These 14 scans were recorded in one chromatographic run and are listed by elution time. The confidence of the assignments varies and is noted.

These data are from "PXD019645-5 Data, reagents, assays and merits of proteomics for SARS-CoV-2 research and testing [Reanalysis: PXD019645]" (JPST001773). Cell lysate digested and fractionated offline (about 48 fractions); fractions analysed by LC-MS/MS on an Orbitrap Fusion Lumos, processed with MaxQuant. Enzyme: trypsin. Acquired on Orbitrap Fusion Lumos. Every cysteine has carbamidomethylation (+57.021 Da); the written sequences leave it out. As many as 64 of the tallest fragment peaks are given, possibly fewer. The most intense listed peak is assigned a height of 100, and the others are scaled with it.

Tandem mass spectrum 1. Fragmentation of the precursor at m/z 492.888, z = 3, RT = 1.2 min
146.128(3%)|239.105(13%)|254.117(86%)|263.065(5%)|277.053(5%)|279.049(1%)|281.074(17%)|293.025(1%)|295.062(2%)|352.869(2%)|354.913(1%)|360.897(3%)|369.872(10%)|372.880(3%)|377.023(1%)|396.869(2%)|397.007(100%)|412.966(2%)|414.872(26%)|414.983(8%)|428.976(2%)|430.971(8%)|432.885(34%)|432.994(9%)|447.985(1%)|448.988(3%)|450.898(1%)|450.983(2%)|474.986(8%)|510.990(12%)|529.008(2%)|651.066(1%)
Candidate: no peptide assigned
Neutral mass: 1475.642 Da

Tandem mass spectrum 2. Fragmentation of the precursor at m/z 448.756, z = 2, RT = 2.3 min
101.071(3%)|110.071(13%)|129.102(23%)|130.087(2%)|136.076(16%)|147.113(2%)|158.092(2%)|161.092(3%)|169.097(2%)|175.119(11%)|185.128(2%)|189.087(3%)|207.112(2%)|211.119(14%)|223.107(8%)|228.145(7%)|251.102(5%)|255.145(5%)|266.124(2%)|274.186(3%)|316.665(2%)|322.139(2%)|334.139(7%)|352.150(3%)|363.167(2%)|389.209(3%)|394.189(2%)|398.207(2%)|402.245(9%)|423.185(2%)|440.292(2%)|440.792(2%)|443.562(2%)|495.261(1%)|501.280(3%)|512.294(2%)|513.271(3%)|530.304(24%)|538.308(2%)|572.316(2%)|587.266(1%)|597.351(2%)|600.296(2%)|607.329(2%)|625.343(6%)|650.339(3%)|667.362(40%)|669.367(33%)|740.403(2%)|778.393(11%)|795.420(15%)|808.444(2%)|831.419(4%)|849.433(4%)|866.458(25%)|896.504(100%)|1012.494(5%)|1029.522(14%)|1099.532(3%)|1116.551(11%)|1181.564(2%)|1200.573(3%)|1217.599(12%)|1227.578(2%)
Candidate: ARPAAASPR
Estimated probability: 95%
Next best: nothing close
Modifications: none; Neutral mass: 895.497 Da
Annotation: y(1) = 175.119 | y(5) = 501.280 | y(6) = 572.316 | y(7) = 669.367 | b(2) = 228.145 | b(6) = 538.308 | b(7) = 625.343 | y(1)-NH3 = 158.092 | y(2)-NH3 = 255.145 | y(4)-NH3^2+ = 207.112 | y(8)-NH3 = 808.444 | b(2)-NH3 = 211.119 | b(7)-H2O = 607.329 | a(7) = 597.351 | parent = 896.504

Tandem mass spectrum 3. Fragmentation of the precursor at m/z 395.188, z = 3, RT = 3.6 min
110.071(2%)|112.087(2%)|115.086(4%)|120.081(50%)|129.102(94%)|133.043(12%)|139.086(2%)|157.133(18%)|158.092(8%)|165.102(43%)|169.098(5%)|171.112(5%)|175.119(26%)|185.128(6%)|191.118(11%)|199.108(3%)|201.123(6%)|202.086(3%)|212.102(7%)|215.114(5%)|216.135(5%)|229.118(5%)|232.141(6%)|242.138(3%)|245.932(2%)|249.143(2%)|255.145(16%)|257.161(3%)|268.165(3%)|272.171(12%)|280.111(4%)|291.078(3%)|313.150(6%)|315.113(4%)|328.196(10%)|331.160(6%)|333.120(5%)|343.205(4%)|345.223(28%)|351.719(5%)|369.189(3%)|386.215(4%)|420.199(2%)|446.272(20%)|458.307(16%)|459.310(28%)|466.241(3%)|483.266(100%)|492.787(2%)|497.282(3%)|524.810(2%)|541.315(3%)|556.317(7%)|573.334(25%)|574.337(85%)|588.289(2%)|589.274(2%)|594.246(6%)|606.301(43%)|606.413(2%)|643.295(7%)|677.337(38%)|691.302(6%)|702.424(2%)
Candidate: none found
Neutral mass: 1182.542 Da

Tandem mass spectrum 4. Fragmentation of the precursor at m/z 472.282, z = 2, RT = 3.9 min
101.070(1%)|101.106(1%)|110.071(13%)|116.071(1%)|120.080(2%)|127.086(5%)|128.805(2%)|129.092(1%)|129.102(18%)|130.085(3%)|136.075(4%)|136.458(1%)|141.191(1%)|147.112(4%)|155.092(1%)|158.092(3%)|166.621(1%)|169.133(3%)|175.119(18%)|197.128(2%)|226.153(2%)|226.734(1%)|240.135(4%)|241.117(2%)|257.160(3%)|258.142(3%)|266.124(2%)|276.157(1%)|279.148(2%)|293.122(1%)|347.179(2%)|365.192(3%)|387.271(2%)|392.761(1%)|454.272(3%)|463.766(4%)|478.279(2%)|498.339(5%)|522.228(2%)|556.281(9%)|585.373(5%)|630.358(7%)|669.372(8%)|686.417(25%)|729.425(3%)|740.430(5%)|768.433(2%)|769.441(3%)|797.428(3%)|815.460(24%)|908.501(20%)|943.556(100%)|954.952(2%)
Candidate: KETSPLLR
Estimated probability: 99%
Next best: nothing close
Modifications: none; Neutral mass: 942.549 Da
Annotation: y(1) = 175.119 | y(4) = 498.339 | y(5) = 585.373 | y(6) = 686.417 | y(7) = 815.460 | b(2) = 258.142 | b(7) = 769.441 | y(1)-NH3 = 158.092 | b(2)-H2O = 240.135 | b(2)-NH3 = 241.117 | a(1) = 101.106 | parent-NH3^2+ = 463.766 | parent = 943.556

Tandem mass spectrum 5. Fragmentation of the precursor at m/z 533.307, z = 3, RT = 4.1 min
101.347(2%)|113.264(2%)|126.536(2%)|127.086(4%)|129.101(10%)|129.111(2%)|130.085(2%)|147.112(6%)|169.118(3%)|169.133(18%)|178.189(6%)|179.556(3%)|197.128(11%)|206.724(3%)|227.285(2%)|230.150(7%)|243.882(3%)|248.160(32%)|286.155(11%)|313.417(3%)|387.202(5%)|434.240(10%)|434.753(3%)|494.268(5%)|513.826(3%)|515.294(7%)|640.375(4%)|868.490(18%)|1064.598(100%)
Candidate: unknown
Neutral mass: 1596.899 Da

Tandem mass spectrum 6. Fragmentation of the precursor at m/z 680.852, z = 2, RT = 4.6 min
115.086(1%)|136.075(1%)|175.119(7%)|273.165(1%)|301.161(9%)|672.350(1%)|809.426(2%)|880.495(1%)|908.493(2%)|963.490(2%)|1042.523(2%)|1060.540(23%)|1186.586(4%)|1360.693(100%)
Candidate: SGRPPGTGVVYDR
Estimated probability: 90%
Next best: nothing close
Modifications: none; Neutral mass: 1359.689 Da
Annotation: y(1) = 175.119 | y(9) = 963.490 | y(10) = 1060.540 | b(3) = 301.161 | b(9) = 809.426 | b(10) = 908.493 | b(12) = 1186.586 | y(10)-H2O = 1042.523 | a(3) = 273.165 | a(10) = 880.495 | parent = 1360.693 | imm(Y) = 136.075

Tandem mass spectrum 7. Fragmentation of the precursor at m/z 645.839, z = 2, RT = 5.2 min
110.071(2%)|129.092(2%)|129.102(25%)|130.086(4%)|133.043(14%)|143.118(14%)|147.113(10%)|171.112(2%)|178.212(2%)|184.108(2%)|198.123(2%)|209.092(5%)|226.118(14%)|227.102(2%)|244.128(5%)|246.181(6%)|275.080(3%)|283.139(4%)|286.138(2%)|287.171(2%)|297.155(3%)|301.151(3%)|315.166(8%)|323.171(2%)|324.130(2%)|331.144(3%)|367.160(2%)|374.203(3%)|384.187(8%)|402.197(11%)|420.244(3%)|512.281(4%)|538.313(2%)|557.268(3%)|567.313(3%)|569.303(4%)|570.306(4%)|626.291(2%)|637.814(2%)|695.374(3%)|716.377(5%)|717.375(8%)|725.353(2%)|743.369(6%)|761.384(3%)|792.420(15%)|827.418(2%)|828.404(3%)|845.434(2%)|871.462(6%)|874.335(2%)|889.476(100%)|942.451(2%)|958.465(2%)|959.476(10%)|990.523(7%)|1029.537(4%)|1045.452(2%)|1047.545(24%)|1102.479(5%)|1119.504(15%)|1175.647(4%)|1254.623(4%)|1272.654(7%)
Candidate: DKGTPPQFSSVK
Estimated probability: 99%
Next best: nothing close
Modifications: none; Neutral mass: 1289.663 Da
Annotation: y(1) = 147.113 | y(2) = 246.181 | y(4) = 420.244 | y(5) = 567.313 | y(6) = 695.374 | y(7) = 792.420 | y(8) = 889.476 | y(9) = 990.523 | y(10) = 1047.545 | y(11) = 1175.647 | b(2) = 244.128 | b(3) = 301.151 | b(4) = 402.197 | b(9) = 958.465 | y(1)-H2O = 129.102 | y(1)-NH3 = 130.086 | y(8)-H2O = 871.462 | y(10)-H2O = 1029.537 | b(2)-H2O = 226.118 | b(2)-NH3 = 227.102 | b(3)-H2O = 283.139 | b(4)-H2O = 384.187 | a(4) = 374.203 | int KGT = 287.171 | int PPQ = 323.171 | int PPQFS = 557.268

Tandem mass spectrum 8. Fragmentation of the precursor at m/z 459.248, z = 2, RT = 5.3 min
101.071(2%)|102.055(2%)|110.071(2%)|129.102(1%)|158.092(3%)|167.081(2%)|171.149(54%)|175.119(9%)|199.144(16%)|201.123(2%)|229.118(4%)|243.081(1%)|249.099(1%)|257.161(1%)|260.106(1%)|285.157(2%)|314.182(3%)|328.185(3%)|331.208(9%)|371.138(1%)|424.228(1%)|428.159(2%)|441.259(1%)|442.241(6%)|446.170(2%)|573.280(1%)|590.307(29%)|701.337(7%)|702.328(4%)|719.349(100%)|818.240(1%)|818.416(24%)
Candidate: VVEMQGVR
Estimated probability: 85%
Next best: other (prob. 15%)
Modifications: none; Neutral mass: 916.481 Da
Annotation: y(1) = 175.119 | y(3) = 331.208 | y(5) = 590.307 | y(6) = 719.349 | y(7) = 818.416 | b(2) = 199.144 | b(3) = 328.185 | y(1)-NH3 = 158.092 | y(2)-NH3 = 257.161 | y(3)-NH3 = 314.182 | y(4)-H2O = 441.259 | y(4)-NH3 = 442.241 | y(5)-NH3 = 573.280 | y(6)-H2O = 701.337 | y(6)-NH3 = 702.328 | a(2) = 171.149 | int VE-CO = 201.123 | int VE = 229.118 | int MQ = 260.106 | int QGV = 285.157 | int EMQG = 446.170 | imm(Q) = 101.071 | imm(E) = 102.055

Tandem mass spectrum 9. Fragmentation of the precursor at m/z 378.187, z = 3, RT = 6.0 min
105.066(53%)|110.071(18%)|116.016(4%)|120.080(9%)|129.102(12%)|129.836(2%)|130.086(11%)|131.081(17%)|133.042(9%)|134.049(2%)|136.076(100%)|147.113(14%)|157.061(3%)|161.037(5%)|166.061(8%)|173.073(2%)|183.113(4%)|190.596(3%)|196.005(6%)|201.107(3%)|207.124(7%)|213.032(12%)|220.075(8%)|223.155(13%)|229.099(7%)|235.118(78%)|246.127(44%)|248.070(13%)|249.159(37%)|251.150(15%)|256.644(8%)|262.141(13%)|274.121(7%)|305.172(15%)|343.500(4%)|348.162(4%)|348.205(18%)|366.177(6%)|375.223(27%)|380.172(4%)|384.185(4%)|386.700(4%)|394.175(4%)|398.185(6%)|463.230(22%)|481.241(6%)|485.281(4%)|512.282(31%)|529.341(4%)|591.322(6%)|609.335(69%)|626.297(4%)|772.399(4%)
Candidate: SCLYPHIDK
Estimated probability: 99%
Next best: nothing close
Modifications: only the fixed ones; Neutral mass: 1131.539 Da
Annotation: y(1) = 147.113 | y(2) = 262.141 | y(3) = 375.223 | y(4) = 512.282 | y(4)^2+ = 256.644 | y(5) = 609.335 | y(5)^2+ = 305.172 | y(6) = 772.399 | y(6)^2+ = 386.700 | b(2) = 248.070 | y(1)-H2O = 129.102 | y(1)-NH3 = 130.086 | y(5)-H2O = 591.322 | a(2) = 220.075 | int PH-CO = 207.124 | int HI-CO = 223.155 | int PH = 235.118 | int CL-CO = 246.127 | int HI = 251.150 | int CL = 274.121 | int PHI = 348.205 | int HID = 366.177 | int YPH = 398.185 | int PHID = 463.230 | imm(H) = 110.071 | imm(C(cam)) = 133.042 | imm(Y) = 136.076

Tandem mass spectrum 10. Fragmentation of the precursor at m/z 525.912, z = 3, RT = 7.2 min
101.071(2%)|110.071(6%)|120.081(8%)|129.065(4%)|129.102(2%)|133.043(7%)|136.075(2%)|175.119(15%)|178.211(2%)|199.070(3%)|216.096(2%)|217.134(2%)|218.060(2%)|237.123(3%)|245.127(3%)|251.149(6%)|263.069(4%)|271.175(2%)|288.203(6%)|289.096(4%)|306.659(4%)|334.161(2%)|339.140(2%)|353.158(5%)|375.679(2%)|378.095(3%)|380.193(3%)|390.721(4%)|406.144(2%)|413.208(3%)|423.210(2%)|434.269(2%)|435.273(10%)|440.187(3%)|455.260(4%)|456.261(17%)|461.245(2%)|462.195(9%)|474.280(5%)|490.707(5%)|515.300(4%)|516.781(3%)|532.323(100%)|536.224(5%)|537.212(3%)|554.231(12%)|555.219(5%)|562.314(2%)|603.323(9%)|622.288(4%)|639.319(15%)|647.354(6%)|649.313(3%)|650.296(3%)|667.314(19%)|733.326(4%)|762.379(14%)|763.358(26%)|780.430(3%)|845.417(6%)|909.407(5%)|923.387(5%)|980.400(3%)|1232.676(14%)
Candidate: TNHSNIM[+15.9949]DDPFIR
Estimated probability: 99%
Next best: nothing close
Modifications: oxidation on M7; Neutral mass: 1574.714 Da
Annotation: y(1) = 175.119 | y(2) = 288.203 | y(3) = 435.273 | y(4) = 532.323 | y(5) = 647.354 | y(6) = 762.379 | y(7) = 909.407 | b(2) = 216.096 | b(3) = 353.158 | b(4) = 440.187 | b(5) = 554.231 | b(6) = 667.314 | b(6)^2+ = 334.161 | y(2)-NH3 = 271.175 | y(4)-NH3 = 515.300 | y(7)-CH4SO = 845.417 | b(2)-NH3 = 199.070 | b(5)-H2O = 536.224 | b(5)-NH3 = 537.212 | b(6)-H2O = 649.313 | b(6)-NH3 = 650.296 | b(9)-CH4SO = 980.400 | a(6) = 639.319 | int PF-CO = 217.134 | int PF = 245.127 | int M[+15.9949]D = 263.069 | int NHS = 339.140 | int M[+15.9949]DD = 378.095 | imm(H) = 110.071 | imm(F) = 120.081

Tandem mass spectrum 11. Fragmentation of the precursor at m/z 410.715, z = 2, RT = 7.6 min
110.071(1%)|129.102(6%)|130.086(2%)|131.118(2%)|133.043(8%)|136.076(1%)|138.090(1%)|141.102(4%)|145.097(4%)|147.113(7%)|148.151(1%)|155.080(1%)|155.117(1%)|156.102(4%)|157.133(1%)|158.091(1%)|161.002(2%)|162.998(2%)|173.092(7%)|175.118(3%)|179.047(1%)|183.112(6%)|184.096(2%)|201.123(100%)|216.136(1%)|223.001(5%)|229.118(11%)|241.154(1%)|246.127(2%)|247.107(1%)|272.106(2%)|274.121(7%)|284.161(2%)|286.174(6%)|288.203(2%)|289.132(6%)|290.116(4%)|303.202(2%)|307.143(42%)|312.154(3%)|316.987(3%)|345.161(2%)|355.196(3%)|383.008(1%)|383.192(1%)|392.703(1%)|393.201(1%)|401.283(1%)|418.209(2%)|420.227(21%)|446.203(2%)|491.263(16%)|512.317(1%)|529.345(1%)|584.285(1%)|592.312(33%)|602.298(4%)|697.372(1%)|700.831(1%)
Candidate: DLTALCK
Estimated probability: 85%
Next best: other (prob. 15%)
Modifications: only the fixed ones; Neutral mass: 819.415 Da
Annotation: y(1) = 147.113 | y(2) = 307.143 | y(3) = 420.227 | y(4) = 491.263 | y(5) = 592.312 | b(2) = 229.118 | y(1)-H2O = 129.102 | y(1)-NH3 = 130.086 | y(2)-H2O = 289.132 | y(2)-NH3 = 290.116 | b(3)-H2O = 312.154 | b(4)-H2O = 383.192 | a(2) = 201.123 | int TA-CO = 145.097 | int TA-H2O = 155.080 | int TA = 173.092 | int LC-CO = 246.127 | int LC = 274.121 | int LTA = 286.174 | int ALC = 345.161 | int TALC = 446.203 | imm(C(cam)) = 133.043

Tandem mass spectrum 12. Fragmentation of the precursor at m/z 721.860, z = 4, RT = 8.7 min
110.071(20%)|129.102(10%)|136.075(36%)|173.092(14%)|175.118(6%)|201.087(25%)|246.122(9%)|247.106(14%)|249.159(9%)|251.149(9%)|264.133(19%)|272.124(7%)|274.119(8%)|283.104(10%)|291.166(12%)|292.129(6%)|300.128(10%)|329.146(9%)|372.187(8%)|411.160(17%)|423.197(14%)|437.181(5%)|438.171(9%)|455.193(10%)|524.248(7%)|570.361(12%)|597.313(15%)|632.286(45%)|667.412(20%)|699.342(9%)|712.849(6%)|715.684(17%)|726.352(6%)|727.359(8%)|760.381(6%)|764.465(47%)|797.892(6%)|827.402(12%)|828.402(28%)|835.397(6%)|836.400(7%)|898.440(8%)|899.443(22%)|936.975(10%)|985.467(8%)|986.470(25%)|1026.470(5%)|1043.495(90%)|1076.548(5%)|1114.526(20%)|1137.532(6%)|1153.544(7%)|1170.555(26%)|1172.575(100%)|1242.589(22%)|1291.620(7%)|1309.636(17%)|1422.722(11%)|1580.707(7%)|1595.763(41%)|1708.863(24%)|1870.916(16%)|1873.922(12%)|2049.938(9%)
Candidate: [-17.0265]-QGNQLQMQVHEGHHVVDEAPPPVVGAK
Estimated probability: 90%
Next best: nothing close
Modifications: cyclisation to pyroglutamate on the N-terminus; Neutral mass: 2883.411 Da
Annotation: y(6) = 570.361 | y(7) = 667.412 | y(8) = 764.465 | b(3) = 283.104 | b(4) = 411.160 | b(5) = 524.248 | b(18) = 2049.938 | y(1)-H2O = 129.102 | y(22)-NH3^2+ = 1172.575 | int GNQ = 300.128 | int VHEG = 423.197 | imm(H) = 110.071

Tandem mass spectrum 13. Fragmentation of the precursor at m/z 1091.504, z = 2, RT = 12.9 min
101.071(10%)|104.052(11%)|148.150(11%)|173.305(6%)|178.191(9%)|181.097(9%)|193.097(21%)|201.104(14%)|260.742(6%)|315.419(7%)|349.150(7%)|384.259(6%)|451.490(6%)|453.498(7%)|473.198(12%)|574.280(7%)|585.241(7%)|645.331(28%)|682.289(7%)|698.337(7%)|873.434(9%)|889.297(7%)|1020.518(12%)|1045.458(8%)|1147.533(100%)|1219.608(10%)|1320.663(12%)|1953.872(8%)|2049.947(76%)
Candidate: none found
Neutral mass: 2180.993 Da

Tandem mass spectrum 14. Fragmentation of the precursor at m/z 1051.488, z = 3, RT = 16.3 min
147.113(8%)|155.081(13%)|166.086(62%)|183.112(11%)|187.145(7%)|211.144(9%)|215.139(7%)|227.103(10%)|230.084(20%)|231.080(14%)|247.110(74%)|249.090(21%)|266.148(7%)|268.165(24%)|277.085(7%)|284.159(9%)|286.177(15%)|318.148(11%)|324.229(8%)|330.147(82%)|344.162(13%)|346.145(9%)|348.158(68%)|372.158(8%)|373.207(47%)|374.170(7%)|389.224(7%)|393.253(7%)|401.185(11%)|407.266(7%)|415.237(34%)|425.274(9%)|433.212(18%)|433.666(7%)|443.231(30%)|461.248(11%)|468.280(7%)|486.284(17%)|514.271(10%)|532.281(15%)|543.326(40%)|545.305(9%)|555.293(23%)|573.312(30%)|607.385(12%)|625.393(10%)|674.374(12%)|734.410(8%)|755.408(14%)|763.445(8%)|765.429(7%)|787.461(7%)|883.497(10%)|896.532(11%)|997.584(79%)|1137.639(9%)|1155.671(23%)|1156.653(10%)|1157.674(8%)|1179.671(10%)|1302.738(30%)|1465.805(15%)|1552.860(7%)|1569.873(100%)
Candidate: no peptide assigned
Neutral mass: 3151.442 Da